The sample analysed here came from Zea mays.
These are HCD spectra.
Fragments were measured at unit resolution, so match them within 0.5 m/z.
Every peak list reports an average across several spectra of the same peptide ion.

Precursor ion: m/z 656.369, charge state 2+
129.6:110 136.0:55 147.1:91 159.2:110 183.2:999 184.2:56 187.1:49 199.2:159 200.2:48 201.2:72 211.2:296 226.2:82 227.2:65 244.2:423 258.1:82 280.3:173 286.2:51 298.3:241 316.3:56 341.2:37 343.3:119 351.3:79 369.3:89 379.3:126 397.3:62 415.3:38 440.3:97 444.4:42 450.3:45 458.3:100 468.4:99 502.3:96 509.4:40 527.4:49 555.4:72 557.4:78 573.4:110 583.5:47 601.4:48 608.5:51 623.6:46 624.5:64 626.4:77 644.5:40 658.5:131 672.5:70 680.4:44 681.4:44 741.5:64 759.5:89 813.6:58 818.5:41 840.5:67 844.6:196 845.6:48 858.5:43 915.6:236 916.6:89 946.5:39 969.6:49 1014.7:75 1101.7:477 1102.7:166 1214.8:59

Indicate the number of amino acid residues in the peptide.
It has 12 residues.

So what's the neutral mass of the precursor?
It comes to 1310.723 Da, via (m/z − 1.00728) × 2.

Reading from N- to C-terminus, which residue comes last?
Lysine (K).

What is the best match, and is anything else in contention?
PISVAWTVDVPK, probability 99%

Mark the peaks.
147.1	y(1)
244.2	y(2)
343.3	y(3)
458.3	y(4)
557.4	y(5)
658.5	y(6)
844.6	y(7)
915.6	y(8)
1014.7	y(9)
1101.7	y(10)
1214.8	y(11)
211.2	b(2)
298.3	b(3)
397.3	b(4)
468.4	b(5)
969.6	b(9)
226.2	y(2)-H2O
280.3	b(3)-H2O
379.3	b(4)-H2O
450.3	b(5)-H2O
183.2	a(2)
369.3	a(4)
626.4	a(6)
440.3	a(5) or y(4)-H2O
159.2	immonium W
845.6	y(7) 13C
916.6	y(8) 13C
1102.7	y(10) 13C

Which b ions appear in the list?
b2, b3, b4, b5 and b9.